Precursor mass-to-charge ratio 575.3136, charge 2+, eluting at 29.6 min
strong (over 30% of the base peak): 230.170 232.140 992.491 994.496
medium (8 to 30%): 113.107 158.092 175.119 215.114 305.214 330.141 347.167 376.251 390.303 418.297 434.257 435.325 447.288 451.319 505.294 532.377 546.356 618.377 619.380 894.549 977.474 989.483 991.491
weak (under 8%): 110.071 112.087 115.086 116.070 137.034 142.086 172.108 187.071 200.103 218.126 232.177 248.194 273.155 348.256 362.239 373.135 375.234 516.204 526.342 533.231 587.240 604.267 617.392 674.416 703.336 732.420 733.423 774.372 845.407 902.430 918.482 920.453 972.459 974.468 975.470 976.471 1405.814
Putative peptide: [+304.2071]-AAVAGEDGR
Estimated probability: 99%
Modified residues: a TMTpro tag on the N-terminus | Molecular formula: C41[13C]7H81N13[15N]2O17 | Calculated mass: 1148.6110 Da | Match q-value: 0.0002 | Neutral mass: 1148.613 Da | Stretches of unproven order: none
Ion assignments: y2+ 232.14; intact tag 305.21; y1+ 175.12; b2+ 447.29; b1+ 376.25; b3+ 546.36; y1-NH3+ 158.09; y3+ 347.17; y2-NH3+ 215.11; y3-NH3+ 330.14; y8+ 774.37; y6+ 604.27; a1+ 348.26; b4+ 617.39; b5+ 674.42; AGED internal 373.14; b7+ 918.48; y7+ 703.34; Imm-R-NH3 112.09; y5+ 533.23; y6-NH3+ 587.24; y5-NH3+ 516.20

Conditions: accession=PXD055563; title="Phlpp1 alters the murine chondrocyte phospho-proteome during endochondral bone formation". Species sampled: Mus musculus. The sample: material: chondrocytes; extract: total protein (unenriched); fraction: 04. enzyme=trypsin. Instrument | Orbitrap Fusion Lumos.